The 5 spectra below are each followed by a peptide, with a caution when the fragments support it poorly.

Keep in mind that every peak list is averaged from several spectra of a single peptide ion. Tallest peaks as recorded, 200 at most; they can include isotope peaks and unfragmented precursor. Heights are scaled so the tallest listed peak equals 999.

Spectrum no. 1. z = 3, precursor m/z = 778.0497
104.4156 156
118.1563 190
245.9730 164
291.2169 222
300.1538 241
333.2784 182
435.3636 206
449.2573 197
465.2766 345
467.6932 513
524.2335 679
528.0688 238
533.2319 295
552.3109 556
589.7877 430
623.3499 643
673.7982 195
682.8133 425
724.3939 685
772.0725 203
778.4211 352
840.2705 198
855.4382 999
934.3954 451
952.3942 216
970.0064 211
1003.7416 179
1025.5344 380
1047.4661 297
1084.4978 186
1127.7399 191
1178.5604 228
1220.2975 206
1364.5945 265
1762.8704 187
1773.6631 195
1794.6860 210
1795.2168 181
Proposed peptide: [iTRAQ4plex]-S[Phospho]PPSGSQSLLEGIMTASSSK[iTRAQ4plex]
Probability: 0.55
Other contenders: [iTRAQ4plex]-SPPSGS[Phospho]QSLLEGIMTASSSK[iTRAQ4plex], probability 0.25; [iTRAQ4plex]-SPPS[Phospho]GSQSLLEGIMTASSSK[iTRAQ4plex], probability 0.20
Peak assignments (top candidate): y(1) = 291.22 | y(3) = 465.28 | y(4) = 552.31 | y(5) = 623.35 | y(6) = 724.39 | y(7) = 855.44 | y(9) = 1025.53 | b(8) = 952.39 | b(10) = 1178.56 | b(12) = 1364.59 | b(8)-H2O = 934.40 | b(9)-H2O = 1047.47 | LEG internal = 300.15

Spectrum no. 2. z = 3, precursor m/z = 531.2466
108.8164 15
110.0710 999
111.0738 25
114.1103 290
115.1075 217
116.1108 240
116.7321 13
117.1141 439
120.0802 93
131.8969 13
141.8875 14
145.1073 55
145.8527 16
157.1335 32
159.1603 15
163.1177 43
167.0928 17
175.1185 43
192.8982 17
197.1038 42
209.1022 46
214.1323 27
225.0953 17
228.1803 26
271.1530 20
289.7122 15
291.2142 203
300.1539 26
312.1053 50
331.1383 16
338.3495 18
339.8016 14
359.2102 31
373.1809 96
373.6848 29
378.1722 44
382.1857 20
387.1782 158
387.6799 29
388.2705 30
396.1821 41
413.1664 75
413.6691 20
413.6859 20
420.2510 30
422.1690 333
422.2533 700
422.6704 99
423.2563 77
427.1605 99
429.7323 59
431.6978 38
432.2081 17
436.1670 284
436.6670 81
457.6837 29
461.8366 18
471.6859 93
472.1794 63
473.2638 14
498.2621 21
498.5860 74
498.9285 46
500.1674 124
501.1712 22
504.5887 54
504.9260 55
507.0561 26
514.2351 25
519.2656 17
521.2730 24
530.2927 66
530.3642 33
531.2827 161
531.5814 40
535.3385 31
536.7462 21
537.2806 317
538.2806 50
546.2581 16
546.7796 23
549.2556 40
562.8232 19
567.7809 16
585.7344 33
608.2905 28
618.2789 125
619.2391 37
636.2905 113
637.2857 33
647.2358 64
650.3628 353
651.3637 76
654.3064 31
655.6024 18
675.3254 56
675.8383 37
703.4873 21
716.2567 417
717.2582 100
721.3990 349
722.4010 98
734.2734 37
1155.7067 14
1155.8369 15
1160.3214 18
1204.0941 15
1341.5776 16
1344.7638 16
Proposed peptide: [iTRAQ4plex]-S[Phospho]GMFSHALDMK[iTRAQ4plex]
Probability: 0.99
Other contenders: nothing close
Peak assignments: y(1) = 291.21 | y(2) = 422.25 | y(3) = 537.28 | y(4) = 650.36 | y(5) = 721.40 | y(6)++ = 429.73 | y(8)++ = 546.78 | b(1) = 312.11 | b(3) = 500.17 | b(4) = 647.24 | b(5) = 734.27 | b(6)++ = 436.17 | b(7)++ = 471.69 | b(9)++ = 585.73 | y(3)-H2O = 519.27 | b(2)-H3PO4 = 271.15 | b(4)-H3PO4 = 549.26 | b(5)-H3PO4 = 636.29 | b(5)-H2O = 716.26 | b(6)-H3PO4++ = 387.18 | b(6)-H2O++ = 427.16 | b(9)-H3PO4++ = 536.75 | a(3) = 472.18 | a(4) = 619.24 | parent-H3PO4+++ = 498.59 | SH-CO internal = 197.10 | HA internal = 209.10 | SH internal = 225.10 | ALD internal = 300.15 | H immonium = 110.07 | F immonium = 120.08 | tag ion = 145.11 | tag reporter = 114.11 | tag reporter = 115.11 | tag reporter = 116.11 | tag reporter = 117.11 | H immonium isotope = 111.07 | b(6)-H3PO4++ isotope = 387.68 | y(2) isotope = 423.26 | b(6)++ isotope = 436.67 | parent-H3PO4+++ isotope = 498.93 | b(3) isotope = 501.17 | y(3) isotope = 538.28 | b(5)-H3PO4 isotope = 637.29 | y(4) isotope = 651.36 | b(5)-H2O isotope = 717.26 | y(5) isotope = 722.40

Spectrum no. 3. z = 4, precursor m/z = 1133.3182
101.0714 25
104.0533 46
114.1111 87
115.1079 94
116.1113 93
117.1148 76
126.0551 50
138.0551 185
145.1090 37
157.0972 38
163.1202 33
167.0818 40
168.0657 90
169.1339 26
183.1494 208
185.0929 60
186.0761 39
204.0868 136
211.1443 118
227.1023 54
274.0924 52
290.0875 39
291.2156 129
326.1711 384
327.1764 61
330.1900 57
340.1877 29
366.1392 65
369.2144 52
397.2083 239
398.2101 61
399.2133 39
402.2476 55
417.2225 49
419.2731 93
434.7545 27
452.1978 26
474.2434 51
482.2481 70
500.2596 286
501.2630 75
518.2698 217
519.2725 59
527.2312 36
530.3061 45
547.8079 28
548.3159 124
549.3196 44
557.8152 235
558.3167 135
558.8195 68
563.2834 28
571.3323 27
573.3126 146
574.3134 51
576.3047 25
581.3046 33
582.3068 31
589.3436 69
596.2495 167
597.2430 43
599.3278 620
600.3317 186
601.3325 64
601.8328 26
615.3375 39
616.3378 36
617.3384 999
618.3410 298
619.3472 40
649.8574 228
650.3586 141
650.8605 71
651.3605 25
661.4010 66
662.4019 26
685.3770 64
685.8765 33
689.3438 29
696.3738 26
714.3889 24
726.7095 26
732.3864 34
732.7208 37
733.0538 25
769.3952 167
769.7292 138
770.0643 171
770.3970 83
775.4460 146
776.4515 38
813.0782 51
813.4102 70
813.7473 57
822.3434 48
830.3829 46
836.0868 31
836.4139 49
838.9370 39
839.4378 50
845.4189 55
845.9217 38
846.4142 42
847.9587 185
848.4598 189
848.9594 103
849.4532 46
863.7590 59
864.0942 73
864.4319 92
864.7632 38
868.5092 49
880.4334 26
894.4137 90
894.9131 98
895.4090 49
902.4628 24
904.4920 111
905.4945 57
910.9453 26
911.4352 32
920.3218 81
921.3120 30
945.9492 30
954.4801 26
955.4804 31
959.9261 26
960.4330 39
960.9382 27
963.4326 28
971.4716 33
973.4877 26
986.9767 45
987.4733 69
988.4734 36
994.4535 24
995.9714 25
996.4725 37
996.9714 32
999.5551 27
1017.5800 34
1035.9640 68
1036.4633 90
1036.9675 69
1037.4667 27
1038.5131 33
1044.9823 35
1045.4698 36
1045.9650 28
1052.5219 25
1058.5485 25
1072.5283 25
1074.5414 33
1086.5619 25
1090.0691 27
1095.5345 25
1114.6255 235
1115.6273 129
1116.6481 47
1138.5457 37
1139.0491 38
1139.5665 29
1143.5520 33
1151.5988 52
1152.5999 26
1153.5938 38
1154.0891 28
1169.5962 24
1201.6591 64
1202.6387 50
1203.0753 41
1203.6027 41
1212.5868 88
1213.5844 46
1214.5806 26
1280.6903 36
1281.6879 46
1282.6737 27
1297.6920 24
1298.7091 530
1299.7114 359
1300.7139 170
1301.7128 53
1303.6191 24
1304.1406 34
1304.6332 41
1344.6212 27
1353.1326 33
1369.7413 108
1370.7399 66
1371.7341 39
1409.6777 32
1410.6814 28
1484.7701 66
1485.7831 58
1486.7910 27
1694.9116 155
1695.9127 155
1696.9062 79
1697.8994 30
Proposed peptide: [iTRAQ4plex]-GQSTVPPC[Carbamidomethyl]TAS[Phospho]PEPVK[iTRAQ4plex]AAEQMSTLPIDAPSPLENLEQK[iTRAQ4plex]
Probability: 0.95
Other contenders: nothing close
Peak assignments: y(1) = 291.22 | y(2) = 419.27 | y(3) = 548.32 | y(4) = 661.40 | y(5) = 775.45 | y(6) = 904.49 | y(7) = 1017.58 | y(8) = 1114.63 | y(8)++ = 557.82 | y(9) = 1201.66 | y(10) = 1298.71 | y(10)++ = 649.86 | y(11) = 1369.74 | y(11)++ = 685.38 | y(12) = 1484.77 | y(14) = 1694.91 | y(14)++ = 847.96 | y(29)+++ = 1153.59 | b(2) = 330.19 | b(3) = 417.22 | b(4) = 518.27 | b(5) = 617.34 | b(6) = 714.39 | b(8) = 971.47 | b(9) = 1072.53 | b(10) = 1143.55 | b(17)++ = 1038.51 | b(19)++ = 1138.55 | y(2)-NH3 = 402.25 | y(3)-H2O = 530.31 | y(7)-H2O = 999.56 | y(10)-H2O = 1280.69 | y(10)-NH3 = 1281.69 | y(14)-NH3++ = 839.44 | b(4)-H2O = 500.26 | b(5)-H2O = 599.33 | b(6)-H2O = 696.37 | b(11)-H3PO4 = 1212.59 | b(23)-H2O++ = 1353.13 | b(24)-H2O++ = 1409.68 | a(5) = 589.34 | PS-CO internal = 157.10 | PS-H2O internal = 167.08 | LP-CO internal = 183.15 | PS internal = 185.09 | LP internal = 211.14 | PE internal = 227.10 | EPV internal = 326.17 | PLE internal = 340.19 | PIDA internal = 397.21 | PPC[Carbamidomethyl]TA internal = 527.23 | Q immonium = 101.07 | M immonium = 104.05 | tag ion = 145.11 | tag reporter = 114.11 | tag reporter = 115.11 | tag reporter = 116.11 | tag reporter = 117.11 | EPV internal isotope = 327.18 | PIDA internal isotope = 398.21 | b(4)-H2O isotope = 501.26 | b(4) isotope = 519.27 | y(3) isotope = 549.32 | y(8)++ isotope = 558.32 | y(8)++ 2nd isotope = 558.82 | b(5)-H2O isotope = 600.33 | b(5)-H2O 2nd isotope = 601.33 | b(5) isotope = 618.34 | b(5) 2nd isotope = 619.35 | y(10)++ isotope = 650.36 | y(10)++ 2nd isotope = 650.86 | y(10)++ 3rd isotope = 651.36 | y(4) isotope = 662.40 | y(11)++ isotope = 685.88 | y(5) isotope = 776.45 | y(14)++ isotope = 848.46 | y(14)++ 2nd isotope = 848.96 | y(14)++ 3rd isotope = 849.45 | y(6) isotope = 905.49 | y(8) isotope = 1115.63 | y(8) 2nd isotope = 1116.65 | b(19)++ isotope = 1139.05 | b(19)++ 2nd isotope = 1139.57 | b(11)-H3PO4 isotope = 1213.58 | b(11)-H3PO4 2nd isotope = 1214.58 | y(10)-NH3 isotope = 1282.67 | y(10) isotope = 1299.71 | y(10) 2nd isotope = 1300.71 | y(10) 3rd isotope = 1301.71 | y(11) isotope = 1370.74 | y(11) 2nd isotope = 1371.73 | y(12) isotope = 1485.78 | y(12) 2nd isotope = 1486.79 | y(14) isotope = 1695.91 | y(14) 2nd isotope = 1696.91 | y(14) 3rd isotope = 1697.90

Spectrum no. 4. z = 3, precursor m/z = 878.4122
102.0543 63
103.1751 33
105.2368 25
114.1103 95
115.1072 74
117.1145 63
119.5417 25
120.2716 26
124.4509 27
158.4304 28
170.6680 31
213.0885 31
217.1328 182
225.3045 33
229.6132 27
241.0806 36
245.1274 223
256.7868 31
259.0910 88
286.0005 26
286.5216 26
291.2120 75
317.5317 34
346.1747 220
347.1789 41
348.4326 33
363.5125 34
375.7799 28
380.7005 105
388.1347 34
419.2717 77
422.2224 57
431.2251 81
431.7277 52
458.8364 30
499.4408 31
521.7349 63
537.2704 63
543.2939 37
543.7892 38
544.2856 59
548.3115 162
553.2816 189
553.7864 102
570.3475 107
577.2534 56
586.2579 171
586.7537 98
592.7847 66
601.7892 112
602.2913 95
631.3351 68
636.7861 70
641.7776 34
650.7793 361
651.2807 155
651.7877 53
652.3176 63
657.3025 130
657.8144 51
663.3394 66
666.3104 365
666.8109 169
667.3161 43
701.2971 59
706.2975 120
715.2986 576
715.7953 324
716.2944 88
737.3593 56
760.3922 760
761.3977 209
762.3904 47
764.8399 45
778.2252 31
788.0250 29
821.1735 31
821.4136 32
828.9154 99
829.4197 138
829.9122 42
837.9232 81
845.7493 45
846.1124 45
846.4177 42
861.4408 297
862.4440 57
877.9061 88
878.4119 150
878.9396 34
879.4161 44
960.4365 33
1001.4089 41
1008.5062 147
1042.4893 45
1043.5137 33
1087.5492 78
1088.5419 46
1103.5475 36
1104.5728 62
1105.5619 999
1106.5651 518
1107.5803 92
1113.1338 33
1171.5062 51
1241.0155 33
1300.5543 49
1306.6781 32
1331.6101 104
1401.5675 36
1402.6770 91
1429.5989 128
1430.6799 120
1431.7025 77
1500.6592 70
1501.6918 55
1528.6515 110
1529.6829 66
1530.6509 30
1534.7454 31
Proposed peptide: [iTRAQ4plex]-RSSIS[Phospho]GTEEEEVPFTPDEQK[iTRAQ4plex]
Probability: 0.35
Other contenders: [iTRAQ4plex]-RSS[Phospho]ISGTEEEEVPFTPDEQK[iTRAQ4plex], probability 0.30; [iTRAQ4plex]-RS[Phospho]SISGTEEEEVPFTPDEQK[iTRAQ4plex], probability 0.20; [iTRAQ4plex]-RSSISGT[Phospho]EEEEVPFTPDEQK[iTRAQ4plex], probability 0.15
Peak assignments (top candidate): y(1) = 291.21 | y(2) = 419.27 | y(3) = 548.31 | y(4) = 663.34 | y(5) = 760.39 | y(5)++ = 380.70 | y(6) = 861.44 | y(6)++ = 431.23 | y(7) = 1008.51 | y(8) = 1105.56 | y(8)++ = 553.28 | b(8)++ = 521.73 | b(9) = 1171.51 | b(9)++ = 586.26 | b(10) = 1300.55 | b(10)++ = 650.78 | b(11) = 1429.60 | b(11)++ = 715.30 | b(12) = 1528.65 | b(12)++ = 764.84 | y(6)-H2O++ = 422.22 | y(8)-H2O = 1087.55 | y(8)-H2O++ = 544.29 | b(4)-H2O = 570.35 | b(9)-H3PO4++ = 537.27 | b(9)-H2O++ = 577.25 | b(10)-H3PO4++ = 601.79 | b(10)-H2O++ = 641.78 | b(11)-H3PO4 = 1331.61 | b(11)-H3PO4++ = 666.31 | b(11)-H2O++ = 706.30 | b(12)-H3PO4 = 1430.68 | a(12) = 1500.66 | parent-H3PO4+++ = 845.75 | parent+++ = 878.41 | PD internal = 213.09 | PF-CO internal = 217.13 | EE-H2O internal = 241.08 | PF internal = 245.13 | EE internal = 259.09 | PFT internal = 346.17 | EEE internal = 388.13 | E immonium = 102.05 | tag reporter = 114.11 | tag reporter = 115.11 | tag reporter = 117.11 | PFT internal isotope = 347.18 | y(6)++ isotope = 431.73 | y(8)++ isotope = 553.79 | b(9)++ isotope = 586.75 | b(10)-H3PO4++ isotope = 602.29 | b(10)++ isotope = 651.28 | b(10)++ 2nd isotope = 651.79 | b(11)-H3PO4++ isotope = 666.81 | b(11)-H3PO4++ 2nd isotope = 667.32 | b(11)++ isotope = 715.80 | b(11)++ 2nd isotope = 716.29 | y(5) isotope = 761.40 | y(5) 2nd isotope = 762.39 | y(6) isotope = 862.44 | y(8)-H2O isotope = 1088.54 | y(8) isotope = 1106.57 | y(8) 2nd isotope = 1107.58 | b(12)-H3PO4 isotope = 1431.70

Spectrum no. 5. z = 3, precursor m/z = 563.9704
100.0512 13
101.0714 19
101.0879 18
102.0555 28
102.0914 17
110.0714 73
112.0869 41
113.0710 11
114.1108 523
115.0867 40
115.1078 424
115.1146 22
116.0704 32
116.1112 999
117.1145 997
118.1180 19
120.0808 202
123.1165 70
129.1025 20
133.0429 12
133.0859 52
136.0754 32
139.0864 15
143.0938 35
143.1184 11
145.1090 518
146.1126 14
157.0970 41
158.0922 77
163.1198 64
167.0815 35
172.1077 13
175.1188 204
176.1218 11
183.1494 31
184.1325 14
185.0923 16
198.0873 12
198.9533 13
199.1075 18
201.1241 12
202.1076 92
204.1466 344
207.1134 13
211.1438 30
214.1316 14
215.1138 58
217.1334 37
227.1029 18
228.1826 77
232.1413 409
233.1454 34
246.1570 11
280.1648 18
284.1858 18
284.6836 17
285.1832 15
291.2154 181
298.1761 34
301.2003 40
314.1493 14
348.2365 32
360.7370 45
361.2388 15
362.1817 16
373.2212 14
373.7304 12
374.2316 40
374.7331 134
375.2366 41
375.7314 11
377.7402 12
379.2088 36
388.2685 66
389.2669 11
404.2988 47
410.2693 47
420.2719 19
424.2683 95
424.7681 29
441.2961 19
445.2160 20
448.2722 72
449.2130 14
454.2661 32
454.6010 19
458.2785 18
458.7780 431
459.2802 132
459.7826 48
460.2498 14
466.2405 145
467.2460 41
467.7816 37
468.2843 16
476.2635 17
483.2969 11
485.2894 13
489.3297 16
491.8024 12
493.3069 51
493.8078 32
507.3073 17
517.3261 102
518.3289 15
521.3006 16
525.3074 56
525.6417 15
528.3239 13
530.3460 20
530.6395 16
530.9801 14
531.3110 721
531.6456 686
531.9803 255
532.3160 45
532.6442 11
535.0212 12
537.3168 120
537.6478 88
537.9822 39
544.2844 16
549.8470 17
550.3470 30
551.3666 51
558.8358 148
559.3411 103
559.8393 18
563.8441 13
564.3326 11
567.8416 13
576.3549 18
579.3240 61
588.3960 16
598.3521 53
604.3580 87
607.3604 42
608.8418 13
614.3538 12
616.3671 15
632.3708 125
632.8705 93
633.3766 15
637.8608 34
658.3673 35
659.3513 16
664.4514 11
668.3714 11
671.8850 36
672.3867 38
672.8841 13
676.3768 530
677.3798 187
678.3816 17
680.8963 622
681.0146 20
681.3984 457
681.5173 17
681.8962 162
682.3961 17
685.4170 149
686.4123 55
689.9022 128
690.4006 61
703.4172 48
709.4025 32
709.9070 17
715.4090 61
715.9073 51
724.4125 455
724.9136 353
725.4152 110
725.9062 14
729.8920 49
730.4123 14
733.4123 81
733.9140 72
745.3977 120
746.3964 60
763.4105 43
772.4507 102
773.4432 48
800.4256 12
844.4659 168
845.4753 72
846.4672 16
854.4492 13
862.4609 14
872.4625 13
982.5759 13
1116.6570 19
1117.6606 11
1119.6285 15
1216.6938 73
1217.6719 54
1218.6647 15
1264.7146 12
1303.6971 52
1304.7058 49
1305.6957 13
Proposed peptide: [iTRAQ4plex]-SPFK[iTRAQ4plex]VS[Phospho]PLSFGR
Probability: 0.99
Other contenders: nothing close
Peak assignments: y(1) = 175.12 | y(3) = 379.21 | y(4) = 466.24 | y(5) = 579.32 | y(6) = 676.38 | b(1) = 232.14 | b(3) = 476.26 | b(4)++ = 374.73 | b(5)++ = 424.27 | b(10)++ = 729.89 | y(1)-NH3 = 158.09 | y(2)-H2O = 214.13 | y(2)-NH3 = 215.11 | y(3)-NH3 = 362.18 | y(4)-NH3 = 449.21 | y(6)-H2O = 658.37 | y(6)-NH3 = 659.35 | y(7)-H3PO4 = 745.40 | y(8)-H3PO4 = 844.47 | y(9)-H3PO4 = 1116.66 | y(9)-H3PO4++ = 558.84 | y(10)-H3PO4++ = 632.37 | b(6)-H3PO4++ = 458.78 | b(7)-H3PO4++ = 507.31 | b(9)-H3PO4++ = 607.36 | b(10)-H3PO4++ = 680.90 | b(11)-H3PO4++ = 709.40 | a(1) = 204.15 | a(2) = 301.20 | a(3) = 448.27 | parent-H3PO4+++ = 531.31 | PL-CO internal = 183.15 | LS internal = 201.12 | PL internal = 211.14 | PLS-H2O internal = 280.16 | PLS internal = 298.18 | FK[iTRAQ4plex] internal = 420.27 | PFK[iTRAQ4plex] internal = 517.33 | R-NH3 immonium = 112.09 | F immonium = 120.08 | tag ion = 145.11 | tag reporter = 114.11 | tag reporter = 115.11 | tag reporter = 115.11 | tag reporter = 116.11 | tag reporter = 117.11 | tag reporter isotope = 118.12 | tag ion isotope = 146.11 | y(1) isotope = 176.12 | b(1) isotope = 233.15 | b(4)++ isotope = 375.24 | b(4)++ 2nd isotope = 375.73 | b(5)++ isotope = 424.77 | b(6)-H3PO4++ isotope = 459.28 | b(6)-H3PO4++ 2nd isotope = 459.78 | y(4) isotope = 467.25 | PFK[iTRAQ4plex] internal isotope = 518.33 | parent-H3PO4+++ isotope = 531.65 | parent-H3PO4+++ 2nd isotope = 531.98 | parent-H3PO4+++ 3rd isotope = 532.32 | y(9)-H3PO4++ isotope = 559.34 | y(9)-H3PO4++ 2nd isotope = 559.84 | y(10)-H3PO4++ isotope = 632.87 | y(10)-H3PO4++ 2nd isotope = 633.38 | y(6) isotope = 677.38 | y(6) 2nd isotope = 678.38 | b(10)-H3PO4++ isotope = 681.40 | b(10)-H3PO4++ 2nd isotope = 681.90 | b(10)-H3PO4++ 3rd isotope = 682.40 | b(11)-H3PO4++ isotope = 709.91 | y(7)-H3PO4 isotope = 746.40 | y(8)-H3PO4 isotope = 845.48 | y(8)-H3PO4 2nd isotope = 846.47 | y(9)-H3PO4 isotope = 1117.66

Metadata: The biological material was derived from Mus musculus. Peptides were fragmented with HCD.